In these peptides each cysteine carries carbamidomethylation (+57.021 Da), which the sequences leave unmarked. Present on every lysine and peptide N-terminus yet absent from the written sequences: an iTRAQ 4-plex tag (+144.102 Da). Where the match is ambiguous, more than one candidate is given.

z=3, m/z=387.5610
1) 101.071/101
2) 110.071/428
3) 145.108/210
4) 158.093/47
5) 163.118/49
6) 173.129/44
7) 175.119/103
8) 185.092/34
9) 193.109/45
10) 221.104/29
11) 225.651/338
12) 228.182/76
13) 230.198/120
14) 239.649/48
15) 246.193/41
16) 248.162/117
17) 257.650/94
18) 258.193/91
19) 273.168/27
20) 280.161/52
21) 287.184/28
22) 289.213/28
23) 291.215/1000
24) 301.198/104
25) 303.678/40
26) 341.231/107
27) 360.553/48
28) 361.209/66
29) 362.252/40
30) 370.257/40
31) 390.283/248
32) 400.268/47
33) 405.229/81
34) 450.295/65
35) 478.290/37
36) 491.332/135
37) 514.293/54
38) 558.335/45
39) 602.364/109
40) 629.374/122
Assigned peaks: y1 +K = 291.215, y2 +V = 390.283, y3 +T = 491.332, b1 +I = 258.193, b2 +M[Oxidation] = 405.229, y4-NH3 = 602.364, b2-CH4SO = 341.231, b3-CH4SO = 478.290, a1 = 230.198, a3 = 514.293, immonium Q = 101.071, immonium H = 110.071, tag ion = 145.108
Top candidate: IM[Oxidation]HQTVK, probability 99%
Modified residues: oxidation on M2; Elemental formula: C45[13C]6H89N13[15N]2O13S; Intensity explained: 60%; Bonds covered: 5 of 6; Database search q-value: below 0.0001; Source protein: Hexokinase-1 (Hk1, P17710); Measured neutral mass: 1159.661 Da

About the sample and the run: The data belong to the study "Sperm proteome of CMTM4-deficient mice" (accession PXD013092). In terms of species, the sample is from Mus musculus. Sample details: material: sperm; itraq mix: Cmtm4 knockout and wild type. The protease here was trypsin. MS instrument: Q Exactive.